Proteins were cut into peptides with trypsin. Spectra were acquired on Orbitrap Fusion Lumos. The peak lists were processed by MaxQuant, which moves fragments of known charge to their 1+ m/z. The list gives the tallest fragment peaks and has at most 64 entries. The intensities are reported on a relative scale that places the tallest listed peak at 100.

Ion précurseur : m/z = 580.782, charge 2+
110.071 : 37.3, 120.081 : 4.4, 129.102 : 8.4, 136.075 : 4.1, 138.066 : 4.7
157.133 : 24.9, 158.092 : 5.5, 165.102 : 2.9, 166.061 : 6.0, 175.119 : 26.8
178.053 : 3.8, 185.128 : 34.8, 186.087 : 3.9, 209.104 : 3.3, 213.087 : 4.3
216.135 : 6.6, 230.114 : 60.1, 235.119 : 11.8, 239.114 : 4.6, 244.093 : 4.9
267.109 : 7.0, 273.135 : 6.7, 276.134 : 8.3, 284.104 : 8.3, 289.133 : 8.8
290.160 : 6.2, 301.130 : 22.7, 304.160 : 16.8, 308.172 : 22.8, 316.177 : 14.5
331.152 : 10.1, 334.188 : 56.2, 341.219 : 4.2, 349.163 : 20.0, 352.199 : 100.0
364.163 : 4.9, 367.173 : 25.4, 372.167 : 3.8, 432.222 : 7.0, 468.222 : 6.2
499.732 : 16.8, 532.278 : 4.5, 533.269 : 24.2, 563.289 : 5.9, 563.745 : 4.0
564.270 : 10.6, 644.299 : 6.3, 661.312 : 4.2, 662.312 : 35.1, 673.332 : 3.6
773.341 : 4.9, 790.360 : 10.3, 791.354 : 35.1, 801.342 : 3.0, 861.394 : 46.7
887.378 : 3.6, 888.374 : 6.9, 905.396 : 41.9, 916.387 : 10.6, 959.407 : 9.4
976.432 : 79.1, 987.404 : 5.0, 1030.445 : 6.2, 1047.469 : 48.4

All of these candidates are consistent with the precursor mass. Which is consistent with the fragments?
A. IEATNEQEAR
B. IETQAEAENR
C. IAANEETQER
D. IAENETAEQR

The answer is C. Ion types: b and y; matched: 2 for A, 2 for B, 10 for C and 6 for D.

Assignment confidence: 99%
Fragment ions: 157.133 = a2 | 158.092 = y1-NH3 | 175.119 = y1 | 185.128 = b2 | 186.087 = int AN | 230.114 = int TQ | 244.093 = int NE | 304.160 = y2 | 352.199 = b4-H2O | 432.222 = y3 | 533.269 = y4 | 644.299 = y5-H2O | 662.312 = y5 | 773.341 = y6-H2O | 791.354 = y6 | 887.378 = y7-H2O | 888.374 = y7-NH3 | 905.396 = y7 | 959.407 = y8-NH3 | 976.432 = y8 | 1030.445 = y9-NH3 | 1047.469 = y9